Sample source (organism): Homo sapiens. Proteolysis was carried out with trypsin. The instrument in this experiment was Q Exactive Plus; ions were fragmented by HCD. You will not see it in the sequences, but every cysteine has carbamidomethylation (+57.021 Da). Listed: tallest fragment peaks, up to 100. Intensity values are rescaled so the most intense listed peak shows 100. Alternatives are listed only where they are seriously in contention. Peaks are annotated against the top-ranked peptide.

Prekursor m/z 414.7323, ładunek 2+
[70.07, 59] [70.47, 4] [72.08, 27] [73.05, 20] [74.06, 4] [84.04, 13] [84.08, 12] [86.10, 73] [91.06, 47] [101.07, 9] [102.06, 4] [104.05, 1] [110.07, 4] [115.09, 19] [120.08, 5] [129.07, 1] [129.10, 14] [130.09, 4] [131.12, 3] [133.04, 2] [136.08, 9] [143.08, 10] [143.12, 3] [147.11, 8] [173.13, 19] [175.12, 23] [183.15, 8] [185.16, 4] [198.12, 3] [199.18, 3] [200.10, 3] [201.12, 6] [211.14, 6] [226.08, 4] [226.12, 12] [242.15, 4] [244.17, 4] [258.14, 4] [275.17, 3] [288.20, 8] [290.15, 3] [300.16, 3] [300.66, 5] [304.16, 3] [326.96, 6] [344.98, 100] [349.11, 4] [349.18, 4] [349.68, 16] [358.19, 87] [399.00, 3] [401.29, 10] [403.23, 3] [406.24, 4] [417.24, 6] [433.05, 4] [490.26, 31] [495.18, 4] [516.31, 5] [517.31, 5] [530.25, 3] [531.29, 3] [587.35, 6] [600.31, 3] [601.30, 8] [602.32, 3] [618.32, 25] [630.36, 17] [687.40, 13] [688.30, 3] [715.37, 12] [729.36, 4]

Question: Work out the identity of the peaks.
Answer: 175.12 is y1 +R | 290.15 is y2 +D | 403.23 is y3 +I | 490.26 is y4 +S | 618.32 is y5 +Q | 715.37 is y6 +P | 358.19 is y6++ | 211.14 is b2 +LP | 600.31 is y5-H2O | 601.30 is y5-NH3 | 300.66 is y5-H2O++ | 349.18 is y6-H2O++ | 349.68 is y6-NH3++ | 183.15 is a2 | 173.13 is int(SI-CO) | 198.12 is int(PQ-CO) | 201.12 is int(SI) | 226.12 is int(PQ) | 70.07 is P immonium | 84.04 is Q-NH3 immonium | 86.10 is L/I immonium | 101.07 is Q immonium

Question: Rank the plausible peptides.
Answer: {"LPQSIDR": "almost certain"}

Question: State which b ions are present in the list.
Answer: b2.

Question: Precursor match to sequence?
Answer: Against the calculated m/z of 414.7323, the error is -0.1 ppm.

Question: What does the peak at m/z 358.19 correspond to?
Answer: The ion y6++ accounts for m/z 358.19: the last 6 residues (PQSIDR), charge 2+.

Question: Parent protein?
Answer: Rho guanine nucleotide exchange factor 11 (ARHGEF11, O15085), residues 5 to 11.